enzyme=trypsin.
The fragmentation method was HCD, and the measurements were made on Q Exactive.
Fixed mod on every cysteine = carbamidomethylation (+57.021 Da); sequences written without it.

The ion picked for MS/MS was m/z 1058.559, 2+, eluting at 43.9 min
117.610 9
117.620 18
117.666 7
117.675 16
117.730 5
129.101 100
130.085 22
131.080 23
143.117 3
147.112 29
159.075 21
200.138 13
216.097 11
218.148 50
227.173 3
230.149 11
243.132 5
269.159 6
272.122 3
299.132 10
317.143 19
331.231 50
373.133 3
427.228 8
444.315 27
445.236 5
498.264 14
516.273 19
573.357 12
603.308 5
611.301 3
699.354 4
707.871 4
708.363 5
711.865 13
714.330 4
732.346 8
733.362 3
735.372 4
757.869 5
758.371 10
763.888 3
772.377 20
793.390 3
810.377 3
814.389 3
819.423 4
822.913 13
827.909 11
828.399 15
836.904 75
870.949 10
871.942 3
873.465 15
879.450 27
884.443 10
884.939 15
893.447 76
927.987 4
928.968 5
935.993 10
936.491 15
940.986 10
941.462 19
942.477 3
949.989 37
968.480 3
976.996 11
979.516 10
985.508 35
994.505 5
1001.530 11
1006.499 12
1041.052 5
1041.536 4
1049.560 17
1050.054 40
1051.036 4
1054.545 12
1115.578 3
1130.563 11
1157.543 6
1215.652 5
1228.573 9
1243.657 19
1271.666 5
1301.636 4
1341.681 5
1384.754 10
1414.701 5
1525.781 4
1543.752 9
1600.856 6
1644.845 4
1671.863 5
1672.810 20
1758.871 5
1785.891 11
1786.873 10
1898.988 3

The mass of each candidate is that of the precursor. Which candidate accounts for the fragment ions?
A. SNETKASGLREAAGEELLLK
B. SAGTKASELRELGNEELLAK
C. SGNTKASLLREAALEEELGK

SAGTKASELRELGNEELLAK, listed as B. Matched b and y ion counts: 3 for A, 32 for B and 2 for C.

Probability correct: 0.99
Peak annotations: 129.101 -> y1-H2O; 893.447 -> b17++; 836.904 -> b16++; 331.231 -> y3; 218.148 -> y2; 1050.054 -> prec-NH3++; 949.989 -> b18++; 985.508 -> b19++; 147.112 -> y1; 444.315 -> y4; 131.080 -> a2; 130.085 -> y1-NH3; 159.075 -> b2; 1672.810 -> b16; 772.377 -> b15++; 516.273 -> b6; 1243.657 -> b12; 941.462 -> b18-NH3++; 317.143 -> b4; 1049.560 -> prec-H2O++; 884.939 -> b17-NH3++; 828.399 -> b9-NH3; 873.465 -> y8; 498.264 -> b6-H2O; 200.138 -> y2-H2O; 573.357 -> y5; 1785.891 -> b17; 216.097 -> b3; 1130.563 -> b11; 827.909 -> b16-H2O++; 1001.530 -> b10; 976.996 -> b19-NH3++; 230.149 -> TK internal; 884.443 -> b17-H2O++; 299.132 -> b4-H2O; 940.986 -> b18-H2O++; 1384.754 -> y12; 979.516 -> y18++; 1543.752 -> b15; 732.346 -> b8; 427.228 -> b5-H2O; 1600.856 -> y14; 243.132 -> EL internal; 1215.652 -> a12; 1671.863 -> y15; 445.236 -> b5; 1271.666 -> y11; 603.308 -> b7; 1414.701 -> b14; 699.354 -> b14-NH3++; 714.330 -> b8-H2O; 707.871 -> b14++; 1115.578 -> y10; 227.173 -> LL internal; 1898.988 -> b18; 373.133 -> NEE internal